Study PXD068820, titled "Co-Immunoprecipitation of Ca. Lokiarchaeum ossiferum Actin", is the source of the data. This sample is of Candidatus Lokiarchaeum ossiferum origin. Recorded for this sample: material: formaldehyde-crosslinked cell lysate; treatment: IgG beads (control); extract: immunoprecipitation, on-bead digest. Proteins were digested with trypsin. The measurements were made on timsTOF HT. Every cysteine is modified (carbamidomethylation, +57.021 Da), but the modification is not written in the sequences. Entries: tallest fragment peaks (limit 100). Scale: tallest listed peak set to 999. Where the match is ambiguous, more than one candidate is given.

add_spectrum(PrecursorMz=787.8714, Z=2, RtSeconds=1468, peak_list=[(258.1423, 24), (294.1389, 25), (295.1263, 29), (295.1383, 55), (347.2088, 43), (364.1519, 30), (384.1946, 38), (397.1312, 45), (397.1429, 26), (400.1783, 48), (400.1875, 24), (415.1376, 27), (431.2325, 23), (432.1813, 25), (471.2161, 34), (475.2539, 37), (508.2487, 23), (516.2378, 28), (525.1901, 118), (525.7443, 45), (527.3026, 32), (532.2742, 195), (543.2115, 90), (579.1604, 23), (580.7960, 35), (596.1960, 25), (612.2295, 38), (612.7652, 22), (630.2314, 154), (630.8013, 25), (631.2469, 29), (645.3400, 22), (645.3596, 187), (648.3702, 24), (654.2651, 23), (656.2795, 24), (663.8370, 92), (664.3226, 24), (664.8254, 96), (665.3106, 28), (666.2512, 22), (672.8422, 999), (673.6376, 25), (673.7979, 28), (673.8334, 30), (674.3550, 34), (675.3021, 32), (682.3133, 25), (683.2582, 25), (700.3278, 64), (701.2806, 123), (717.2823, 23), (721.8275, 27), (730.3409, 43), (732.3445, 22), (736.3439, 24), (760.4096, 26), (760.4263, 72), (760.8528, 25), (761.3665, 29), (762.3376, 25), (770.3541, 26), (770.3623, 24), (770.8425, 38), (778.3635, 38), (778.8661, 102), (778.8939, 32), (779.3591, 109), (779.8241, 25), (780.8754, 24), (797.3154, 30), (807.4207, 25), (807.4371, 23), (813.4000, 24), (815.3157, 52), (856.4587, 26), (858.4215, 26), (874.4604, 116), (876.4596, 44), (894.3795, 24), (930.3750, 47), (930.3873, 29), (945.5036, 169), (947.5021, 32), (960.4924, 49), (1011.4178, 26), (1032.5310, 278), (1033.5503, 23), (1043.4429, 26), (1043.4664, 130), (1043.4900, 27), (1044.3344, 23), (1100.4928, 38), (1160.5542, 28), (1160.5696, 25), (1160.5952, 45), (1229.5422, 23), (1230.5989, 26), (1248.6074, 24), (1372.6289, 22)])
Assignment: no confident match
Neutral mass: 1573.728 Da